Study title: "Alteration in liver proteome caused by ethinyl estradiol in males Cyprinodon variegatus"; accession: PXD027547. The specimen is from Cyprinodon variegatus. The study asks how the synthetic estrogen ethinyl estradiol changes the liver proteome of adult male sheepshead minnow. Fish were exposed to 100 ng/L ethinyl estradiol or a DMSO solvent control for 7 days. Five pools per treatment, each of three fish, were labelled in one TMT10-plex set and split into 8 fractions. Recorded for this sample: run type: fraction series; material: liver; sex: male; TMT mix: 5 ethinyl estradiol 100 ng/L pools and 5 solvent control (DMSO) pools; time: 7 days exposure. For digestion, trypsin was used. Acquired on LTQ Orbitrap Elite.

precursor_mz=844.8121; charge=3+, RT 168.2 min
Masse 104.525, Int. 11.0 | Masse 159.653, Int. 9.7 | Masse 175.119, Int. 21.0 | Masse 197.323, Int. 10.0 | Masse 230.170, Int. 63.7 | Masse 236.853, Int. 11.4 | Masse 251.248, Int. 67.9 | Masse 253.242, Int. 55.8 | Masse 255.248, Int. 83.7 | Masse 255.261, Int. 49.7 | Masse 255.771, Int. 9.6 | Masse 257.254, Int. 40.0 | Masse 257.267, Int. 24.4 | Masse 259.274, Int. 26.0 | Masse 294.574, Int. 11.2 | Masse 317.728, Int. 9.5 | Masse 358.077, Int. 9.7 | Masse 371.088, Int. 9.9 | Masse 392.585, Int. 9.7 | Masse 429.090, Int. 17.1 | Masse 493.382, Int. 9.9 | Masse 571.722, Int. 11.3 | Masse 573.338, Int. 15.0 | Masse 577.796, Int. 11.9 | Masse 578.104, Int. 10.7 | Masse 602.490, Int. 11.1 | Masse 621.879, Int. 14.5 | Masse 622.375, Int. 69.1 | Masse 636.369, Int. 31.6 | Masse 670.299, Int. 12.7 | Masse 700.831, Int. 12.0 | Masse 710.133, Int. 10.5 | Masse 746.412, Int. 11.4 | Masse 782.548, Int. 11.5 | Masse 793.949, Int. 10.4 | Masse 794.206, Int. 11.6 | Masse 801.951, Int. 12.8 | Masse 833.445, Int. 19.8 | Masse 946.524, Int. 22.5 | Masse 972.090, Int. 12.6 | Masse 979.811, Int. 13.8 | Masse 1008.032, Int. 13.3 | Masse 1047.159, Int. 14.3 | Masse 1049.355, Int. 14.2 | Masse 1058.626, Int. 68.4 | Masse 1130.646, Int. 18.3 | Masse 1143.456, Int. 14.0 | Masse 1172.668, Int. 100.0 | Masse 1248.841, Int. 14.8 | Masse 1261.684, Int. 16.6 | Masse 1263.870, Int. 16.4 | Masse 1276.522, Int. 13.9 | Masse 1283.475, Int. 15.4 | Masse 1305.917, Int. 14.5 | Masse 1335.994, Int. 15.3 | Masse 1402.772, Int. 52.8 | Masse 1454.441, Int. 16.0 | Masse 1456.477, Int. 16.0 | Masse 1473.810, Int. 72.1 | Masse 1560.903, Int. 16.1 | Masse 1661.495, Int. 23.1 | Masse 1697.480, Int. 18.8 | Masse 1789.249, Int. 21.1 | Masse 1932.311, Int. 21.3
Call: (+229.16)-INK(+229.16)EDNVMAIISALQTASR
P(correct): 0.99
Runners-up: none close
PTMs: a TMT 6/10/11-plex tag on the N-terminus and a TMT 6/10/11-plex tag on K3; Chemical formula: C103[13C]8H192N28[15N]2O34S; Intensity explained: 34%; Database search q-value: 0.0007; Observed mass: 2531.414 Da
Marked peaks: 175.119 y1 | 230.170 tag ion | 636.369 b7++ | 746.412 y7 | 793.949 b10++ | 833.445 y8 | 946.524 y9 | 1058.626 b5 | 1130.646 y11 | 1172.668 b6 | 1261.684 y12 | 1402.772 b8 | 1473.810 b9